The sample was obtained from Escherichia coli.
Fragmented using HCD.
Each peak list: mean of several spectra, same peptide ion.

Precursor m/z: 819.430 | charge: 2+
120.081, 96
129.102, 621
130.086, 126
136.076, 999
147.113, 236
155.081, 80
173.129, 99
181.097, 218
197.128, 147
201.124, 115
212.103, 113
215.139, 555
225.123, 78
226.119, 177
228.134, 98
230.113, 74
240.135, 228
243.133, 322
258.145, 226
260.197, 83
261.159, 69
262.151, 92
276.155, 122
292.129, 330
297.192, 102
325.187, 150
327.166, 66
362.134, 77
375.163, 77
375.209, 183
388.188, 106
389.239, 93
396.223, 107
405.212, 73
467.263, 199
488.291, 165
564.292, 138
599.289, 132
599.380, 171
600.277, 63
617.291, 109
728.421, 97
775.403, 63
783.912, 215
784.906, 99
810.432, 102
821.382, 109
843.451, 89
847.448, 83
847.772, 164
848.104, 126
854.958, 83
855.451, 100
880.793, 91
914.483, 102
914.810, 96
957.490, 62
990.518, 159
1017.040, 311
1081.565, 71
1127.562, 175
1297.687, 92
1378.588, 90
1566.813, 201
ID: APTAGLHFDEPLLEK
Estimated probability: 99%
Other contenders: n/a
Explained intensity: 32%
Residues whose order the peaks leave open: P2-A4, G5-L6, P11-L12
Interpreted peaks:
120.081, 96 <imm F>
129.102, 621 <y1-H2O>
130.086, 126 <y1-NH3>
136.076, 999 <?>
147.113, 236 <y1>
155.081, 80 <?>
173.129, 99 <?>
181.097, 218 <?>
197.128, 147 <?>
201.124, 115 <?>
212.103, 113 <int TAG-H2O>
215.139, 555 <?>
225.123, 78 <?>
226.119, 177 <?>
228.134, 98 <?>
230.113, 74 <int TAG>
240.135, 228 <?>
243.133, 322 <?>
258.145, 226 <y2-H2O>
260.197, 83 <?>
261.159, 69 <?>
262.151, 92 <?>
276.155, 122 <y2>
292.129, 330 <?>
297.192, 102 <?>
325.187, 150 <?>
327.166, 66 <int PTAG>
362.134, 77 <?>
375.163, 77 <?>
375.209, 183 <?>
388.188, 106 <?>
389.239, 93 <y3>
396.223, 107 <?>
405.212, 73 <?>
467.263, 199 <?>
488.291, 165 <?>
564.292, 138 <y9²⁺>
599.289, 132 <?>
599.380, 171 <y5>
600.277, 63 <?>
617.291, 109 <?>
728.421, 97 <y6>
775.403, 63 <y14-NH3²⁺>
783.912, 215 <y14²⁺>
784.906, 99 <?>
810.432, 102 <prec-H2O²⁺>
821.382, 109 <?>
843.451, 89 <y7>
847.448, 83 <?>
847.772, 164 <?>
848.104, 126 <?>
854.958, 83 <?>
855.451, 100 <?>
880.793, 91 <?>
914.483, 102 <?>
914.810, 96 <?>
957.490, 62 <?>
990.518, 159 <y8>
1017.040, 311 <?>
1081.565, 71 <?>
1127.562, 175 <y9>
1297.687, 92 <y11>
1378.588, 90 <?>
1566.813, 201 <y14>